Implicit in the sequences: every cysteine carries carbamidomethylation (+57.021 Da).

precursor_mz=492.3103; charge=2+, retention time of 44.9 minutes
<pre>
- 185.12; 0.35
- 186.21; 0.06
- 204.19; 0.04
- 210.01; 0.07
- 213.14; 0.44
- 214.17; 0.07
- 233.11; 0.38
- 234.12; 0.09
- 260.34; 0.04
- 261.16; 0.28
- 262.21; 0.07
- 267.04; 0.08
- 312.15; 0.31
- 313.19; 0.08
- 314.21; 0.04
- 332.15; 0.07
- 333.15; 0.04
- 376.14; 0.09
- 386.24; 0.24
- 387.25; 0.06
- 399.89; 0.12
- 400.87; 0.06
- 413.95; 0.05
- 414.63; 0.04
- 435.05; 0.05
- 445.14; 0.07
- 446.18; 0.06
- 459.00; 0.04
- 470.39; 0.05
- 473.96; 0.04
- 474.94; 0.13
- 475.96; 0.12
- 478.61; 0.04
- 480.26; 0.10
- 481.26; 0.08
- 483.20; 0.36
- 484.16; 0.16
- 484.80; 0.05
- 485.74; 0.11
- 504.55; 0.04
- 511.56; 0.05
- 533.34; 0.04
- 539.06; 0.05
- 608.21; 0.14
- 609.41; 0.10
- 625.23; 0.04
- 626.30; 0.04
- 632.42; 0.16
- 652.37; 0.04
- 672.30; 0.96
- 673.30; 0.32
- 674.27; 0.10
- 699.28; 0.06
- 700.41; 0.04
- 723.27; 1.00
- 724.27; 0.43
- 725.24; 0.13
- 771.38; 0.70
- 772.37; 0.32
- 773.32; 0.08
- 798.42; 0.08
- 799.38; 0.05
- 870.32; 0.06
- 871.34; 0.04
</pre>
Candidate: VIVPESVLK
Conf.: likely, 65%
Alternatives: VLVPESVLK - long shot, 25%
Observed mass: 982.606 Da
Fragment ions for the leading candidate:
mz,ion
185.12,a2
213.14,b2
312.15,b3
386.24,y7²⁺
483.20,p-H2O²⁺
625.23,b6
672.30,y6
673.30,y6 13C
771.38,y7
772.37,y7 13C

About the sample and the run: For digestion, trypsin was used. How were the ions fragmented? By CID. Fragments were measured at unit resolution, so match them within 0.5 m/z.